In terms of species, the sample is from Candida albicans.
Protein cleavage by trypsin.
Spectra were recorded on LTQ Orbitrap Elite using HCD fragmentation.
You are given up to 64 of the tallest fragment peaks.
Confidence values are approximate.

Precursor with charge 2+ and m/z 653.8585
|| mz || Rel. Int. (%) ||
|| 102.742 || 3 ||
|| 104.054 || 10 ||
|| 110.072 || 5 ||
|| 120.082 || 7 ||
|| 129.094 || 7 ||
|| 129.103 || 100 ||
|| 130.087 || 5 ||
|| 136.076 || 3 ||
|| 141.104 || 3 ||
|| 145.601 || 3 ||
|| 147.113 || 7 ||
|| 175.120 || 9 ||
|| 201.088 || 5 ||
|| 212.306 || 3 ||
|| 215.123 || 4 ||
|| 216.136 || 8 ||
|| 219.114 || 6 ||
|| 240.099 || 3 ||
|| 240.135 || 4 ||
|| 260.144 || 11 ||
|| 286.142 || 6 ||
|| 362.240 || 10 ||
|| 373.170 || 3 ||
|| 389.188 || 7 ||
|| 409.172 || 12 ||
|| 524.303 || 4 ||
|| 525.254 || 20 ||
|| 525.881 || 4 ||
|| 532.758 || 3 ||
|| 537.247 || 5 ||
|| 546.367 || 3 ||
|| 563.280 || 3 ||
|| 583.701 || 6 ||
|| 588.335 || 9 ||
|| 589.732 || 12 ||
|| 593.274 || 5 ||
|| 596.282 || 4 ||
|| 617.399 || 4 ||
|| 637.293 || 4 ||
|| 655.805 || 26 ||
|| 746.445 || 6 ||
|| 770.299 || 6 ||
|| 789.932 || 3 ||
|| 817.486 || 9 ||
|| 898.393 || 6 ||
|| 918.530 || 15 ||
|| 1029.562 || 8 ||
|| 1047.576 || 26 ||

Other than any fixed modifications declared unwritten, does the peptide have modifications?
None.

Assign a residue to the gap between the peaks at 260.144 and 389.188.
For a gap of 129.044, the match is glutamate (E), with residue mass 129.043.

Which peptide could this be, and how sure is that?
MKETAEAALSKK, confident, 99%

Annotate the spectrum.
imm(M) at 104.054, y1-H2O at 129.103, y1-NH3 at 130.087, y1 at 147.113, b2 at 260.144, y3 at 362.240, b3 at 389.188, y5 at 546.367, y11++ at 588.335, y6 at 617.399, y7 at 746.445, y8 at 817.486, y9 at 918.530, y10-H2O at 1029.562, y10 at 1047.576

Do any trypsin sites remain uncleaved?
2 in total, after K2 and K11.

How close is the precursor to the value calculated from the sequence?
The calculated m/z is 653.8554, so the error is +4.7 ppm.

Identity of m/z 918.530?
Identity of m/z 918.530: y9 - the last 9 residues (TAEAALSKK), charge 1+.